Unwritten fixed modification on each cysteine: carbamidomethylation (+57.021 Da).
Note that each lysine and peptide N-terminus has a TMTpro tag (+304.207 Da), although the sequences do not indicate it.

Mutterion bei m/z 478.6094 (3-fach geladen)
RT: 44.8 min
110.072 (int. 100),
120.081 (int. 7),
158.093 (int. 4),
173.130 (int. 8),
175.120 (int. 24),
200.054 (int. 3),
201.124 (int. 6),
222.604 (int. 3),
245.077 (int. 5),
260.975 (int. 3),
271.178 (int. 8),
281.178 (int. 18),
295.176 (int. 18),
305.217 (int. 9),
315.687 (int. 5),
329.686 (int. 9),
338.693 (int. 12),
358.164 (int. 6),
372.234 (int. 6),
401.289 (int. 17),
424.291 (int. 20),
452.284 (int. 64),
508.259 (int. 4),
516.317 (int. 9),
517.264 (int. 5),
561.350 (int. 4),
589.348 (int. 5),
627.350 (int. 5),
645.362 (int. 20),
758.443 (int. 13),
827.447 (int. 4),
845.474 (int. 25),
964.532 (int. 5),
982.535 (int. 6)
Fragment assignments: y1+ +R (175.120) | y3+ +LI (401.289) | y4+ +D (516.317) | y5+ +E (645.362) | y6+ +L (758.443) | y7+ +S (845.474) | y8+ +H (982.535) | b1+ +F (452.284) | b2+ +H (589.348) | b2++ (295.176) | b3++ +S (338.693) | b6++ +LED (517.264) | y1-NH3+ (158.093) | y2-NH3+ (271.178) | y5-H2O+ (627.350) | y8-H2O+ (964.532) | b3-H2O++ (329.686) | b6-H2O++ (508.259) | a1+ (424.291) | a2+ (561.350) | internal-SL-CO (173.130) | internal-SL (201.124) | internal-ED (245.077) | internal-LED (358.164) | imm H (110.072) | imm F (120.081) | cleaved tag (305.217)
Candidates, best first:
1) FHSLEDLIR [almost certain, 99%]
PTMs: only the fixed ones
Chemical formula: C59[13C]7H105N15[15N]2O18
Monoisotopic mass: 1432.7999 Da
Precursor error: +4.5 ppm
Backbone bonds with an ion: 7 of 8
Source protein: Protein LRATD1 (Lratd1, Q9D650)
Order taken from the database: none

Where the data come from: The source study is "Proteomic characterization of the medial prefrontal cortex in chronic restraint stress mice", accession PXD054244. The analysed material came from Mus musculus. The sample: material: medial prefrontal cortex. The enzyme used for digestion was trypsin. What were the spectra measured on? Orbitrap Fusion Lumos.